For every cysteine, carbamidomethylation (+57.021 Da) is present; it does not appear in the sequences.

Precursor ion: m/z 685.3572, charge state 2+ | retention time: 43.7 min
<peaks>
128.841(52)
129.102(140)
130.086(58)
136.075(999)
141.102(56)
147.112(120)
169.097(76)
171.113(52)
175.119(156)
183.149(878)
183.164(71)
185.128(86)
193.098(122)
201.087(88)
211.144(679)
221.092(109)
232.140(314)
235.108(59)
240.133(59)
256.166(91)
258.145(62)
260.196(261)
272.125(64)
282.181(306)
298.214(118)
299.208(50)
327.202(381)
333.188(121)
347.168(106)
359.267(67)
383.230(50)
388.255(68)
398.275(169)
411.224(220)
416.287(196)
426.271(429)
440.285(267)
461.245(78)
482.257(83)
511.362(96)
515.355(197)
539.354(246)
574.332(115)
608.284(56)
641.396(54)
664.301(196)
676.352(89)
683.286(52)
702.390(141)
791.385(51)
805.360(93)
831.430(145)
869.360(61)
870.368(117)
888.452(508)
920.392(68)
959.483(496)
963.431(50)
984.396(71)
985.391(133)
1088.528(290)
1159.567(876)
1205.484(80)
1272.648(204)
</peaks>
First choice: PLAEAGEQLQTGR (very strong)
Modified residues: none; Chemical formula: C57H96N18O21; Theoretical neutral mass: 1368.6997 Da; Matched intensity: 51%; Cleavages seen: 12 of 12
Peak labels: 175.119 (y1), 232.140 (y2), 333.188 (y3), 461.245 (y4), 574.332 (y5), 702.390 (y6), 831.430 (y7), 888.452 (y8), 959.483 (y9), 1088.528 (y10), 1159.567 (y11), 1272.648 (y12), 211.144 (b2), 282.181 (b3), 411.224 (b4), 482.257 (b5), 183.149 (a2), 383.230 (a4), 676.352 (parent-H2O²⁺), 185.128 (internal-LA), 201.087 (internal-AE), 272.125 (internal-AEA)

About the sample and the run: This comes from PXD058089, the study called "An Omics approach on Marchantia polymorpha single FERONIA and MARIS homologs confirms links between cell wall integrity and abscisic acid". Sample from Marchantia polymorpha. Experimental condition: run type: fraction series; material: thallus with rhizoids; pooled conditions: Tak-1, Tak-2, Mpfer-1, Mpmri-1; extract: strong cation exchange fractionation; fraction: SCX fraction 5. The digestion used trypsin. Tandem mass spectra were obtained on Q Exactive Plus by means of HCD fragmentation.